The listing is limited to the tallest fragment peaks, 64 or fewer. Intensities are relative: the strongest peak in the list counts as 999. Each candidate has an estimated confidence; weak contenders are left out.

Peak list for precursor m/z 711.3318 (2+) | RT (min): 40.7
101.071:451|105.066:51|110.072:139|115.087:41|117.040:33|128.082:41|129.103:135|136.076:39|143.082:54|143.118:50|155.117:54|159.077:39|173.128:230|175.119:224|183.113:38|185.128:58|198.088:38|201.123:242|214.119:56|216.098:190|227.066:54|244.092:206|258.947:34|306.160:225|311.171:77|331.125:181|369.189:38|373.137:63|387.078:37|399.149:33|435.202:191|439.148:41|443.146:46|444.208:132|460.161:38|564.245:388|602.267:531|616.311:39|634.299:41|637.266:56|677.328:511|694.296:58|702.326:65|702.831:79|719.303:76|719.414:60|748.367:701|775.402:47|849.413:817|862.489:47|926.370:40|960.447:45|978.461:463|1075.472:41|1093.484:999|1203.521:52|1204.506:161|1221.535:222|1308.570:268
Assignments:
101.071: immonium Q
173.128: a2
175.119: y1
183.113: b2-H2O
185.128: int. AL
198.088: int. SQ-H2O
201.123: b2
216.098: int. SQ
244.092: int. QD
306.160: y2
311.171: b3-H2O
331.125: int. SQD
373.137: int. QDE
435.202: y3
444.208: b4
564.245: y4
602.267: y10-H2O++
677.328: y5
702.326: prec-H2O++
702.831: prec-H2O++ M+1
748.367: y6
849.413: y7
960.447: y8-H2O
978.461: y8
1075.472: y9-H2O
1093.484: y9
1203.521: y10-H2O
1204.506: y10-NH3
1221.535: y10
1308.570: y11
Proposed peptide: LSQDETALEEMR - 0.99
Chemical formula: C57H96N16O24S
Error: -1.0 ppm
Backbone bonds with an ion: 11 of 11
Protein: Glucose sorbosone dehydrogenase (Pden_4727, A1BB94)
Protein positions: 150-161
Order taken from the database: none

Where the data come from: The sample was prepared from Paracoccus denitrificans SD1. The digestion used trypsin. Mass spectrometer: Orbitrap Exploris 480. Fragmentation method: HCD.